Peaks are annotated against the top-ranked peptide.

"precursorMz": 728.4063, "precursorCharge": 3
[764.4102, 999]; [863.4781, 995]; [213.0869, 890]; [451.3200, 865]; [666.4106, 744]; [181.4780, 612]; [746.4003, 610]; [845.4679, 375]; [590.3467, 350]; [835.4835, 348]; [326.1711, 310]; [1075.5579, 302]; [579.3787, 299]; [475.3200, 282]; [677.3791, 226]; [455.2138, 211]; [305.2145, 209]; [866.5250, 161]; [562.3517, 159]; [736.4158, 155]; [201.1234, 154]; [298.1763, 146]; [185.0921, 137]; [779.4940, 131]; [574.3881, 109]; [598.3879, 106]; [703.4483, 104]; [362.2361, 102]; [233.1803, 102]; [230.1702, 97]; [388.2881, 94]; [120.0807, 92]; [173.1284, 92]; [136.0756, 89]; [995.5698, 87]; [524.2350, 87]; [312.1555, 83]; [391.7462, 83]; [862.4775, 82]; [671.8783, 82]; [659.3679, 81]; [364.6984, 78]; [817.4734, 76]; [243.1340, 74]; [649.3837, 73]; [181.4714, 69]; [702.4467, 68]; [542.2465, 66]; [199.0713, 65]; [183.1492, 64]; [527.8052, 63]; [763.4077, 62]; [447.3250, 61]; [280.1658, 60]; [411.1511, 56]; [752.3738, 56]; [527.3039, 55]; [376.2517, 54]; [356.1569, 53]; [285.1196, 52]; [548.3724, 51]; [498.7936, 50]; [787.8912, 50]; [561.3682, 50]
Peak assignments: internal SL-CO (173.1284) | internal PD-CO (185.0921) | internal SL (201.1234) | internal PD (213.0869) | internal IE (243.1340) | whole tag (305.2145) | internal VPD (312.1555) | internal PDI (326.1711) | b1 (362.2361) | a2 (447.3250) | y1 (451.3200) | internal PDIE (455.2138) | b2 (475.3200) | internal PDIES (542.2465) | y2-H2O (561.3682) | a3 (562.3517) | y2 (579.3787) | b3 (590.3467) | y3-NH3 (649.3837) | b4-H2O (659.3679) | y3 (666.4106) | b4 (677.3791) | a5 (736.4158) | b5-H2O (746.4003) | b5 (764.4102) | y4 (779.4940) | a6 (835.4835) | b6-H2O (845.4679) | b6 (863.4781) | y5 (866.5250) | y6 (995.5698) | b8 (1075.5579)
Best candidate: [TMTpro]-GIDSSVPDIESLSQK[TMTpro] - very strong
Modified residues: a TMTpro tag on the N-terminus and a TMTpro tag on K15; Molecular formula: C82[13C]14H161N19[15N]4O33; Precursor mass error: -0.3 ppm; Bond coverage: 13 of 14; Precursor neutral mass: 2182.197 Da; Order not fixed by the main ion series: P7-D8

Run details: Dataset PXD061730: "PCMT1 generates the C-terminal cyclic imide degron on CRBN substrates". Species listed for the study: Homo sapiens and Mus musculus. Recorded for this sample: run type: fraction series; material: hippocampus; tmt channels: wild type and Crbn knockout mice (4 each); fraction: 4. The protease here was trypsin. Setup: Orbitrap Eclipse, HCD.